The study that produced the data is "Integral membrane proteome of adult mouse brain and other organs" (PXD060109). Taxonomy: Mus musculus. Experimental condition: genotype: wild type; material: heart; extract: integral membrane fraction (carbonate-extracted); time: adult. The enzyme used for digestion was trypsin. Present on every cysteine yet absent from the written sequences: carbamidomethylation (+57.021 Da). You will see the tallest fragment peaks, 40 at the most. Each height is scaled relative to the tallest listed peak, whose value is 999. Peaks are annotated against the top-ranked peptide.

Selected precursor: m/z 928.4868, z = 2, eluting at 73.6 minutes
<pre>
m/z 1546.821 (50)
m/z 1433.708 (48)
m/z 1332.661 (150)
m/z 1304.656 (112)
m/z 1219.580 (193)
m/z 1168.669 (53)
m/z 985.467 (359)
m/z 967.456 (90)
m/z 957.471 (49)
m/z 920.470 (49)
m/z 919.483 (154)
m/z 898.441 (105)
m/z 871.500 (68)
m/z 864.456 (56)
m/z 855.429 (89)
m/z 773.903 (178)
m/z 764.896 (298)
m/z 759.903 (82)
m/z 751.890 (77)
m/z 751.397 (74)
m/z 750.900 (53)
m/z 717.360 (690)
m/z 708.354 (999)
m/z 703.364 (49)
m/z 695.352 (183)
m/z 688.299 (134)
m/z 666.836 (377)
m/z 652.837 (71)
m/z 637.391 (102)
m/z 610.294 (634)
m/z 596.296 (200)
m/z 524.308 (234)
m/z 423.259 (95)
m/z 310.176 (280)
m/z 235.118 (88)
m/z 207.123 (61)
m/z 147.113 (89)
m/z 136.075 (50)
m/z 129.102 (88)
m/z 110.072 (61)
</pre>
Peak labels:
m/z 147.113: y1 +K
m/z 310.176: y2 +Y
m/z 423.259: y3 +I
m/z 524.308: y4 +T
m/z 637.391: y5 +L
m/z 871.500: y7 +PH
m/z 1168.669: y10 +PLS
m/z 688.299: b6
m/z 898.441: b8 +PL
m/z 985.467: b9 +S
m/z 1219.580: b11 +PH
m/z 610.294: b11^2+
m/z 1332.661: b12 +L
m/z 666.836: b12^2+
m/z 1433.708: b13 +T
m/z 717.360: b13^2+
m/z 773.903: b14^2+ +I
m/z 855.429: b15^2+ +Y
m/z 129.102: y1-18
m/z 967.456: b9-18
m/z 708.354: b13-18^2+
m/z 764.896: b14-18^2+
m/z 957.471: a9
m/z 919.483: precursor-18^2+
m/z 207.123: internal-PH-28
m/z 235.118: internal-PH
m/z 110.072: imm. H
m/z 136.075: imm. Y
What it could be:
  [+27.9949]-NTSSNRPLSPHLTIYK: 70%
  NTS[+27.9949]SNRPLSPHLTIYK: 5%
  NTSS[+27.9949]NRPLSPHLTIYK: 5%
The site of the modification is ambiguous.
Source protein: Succinate dehydrogenase cytochrome b560 subunit, mitochondrial (Sdhc, Q9CZB0) | Protein positions: 45-60 | Taxon: Mus musculus | Measured neutral mass: 1854.959 Da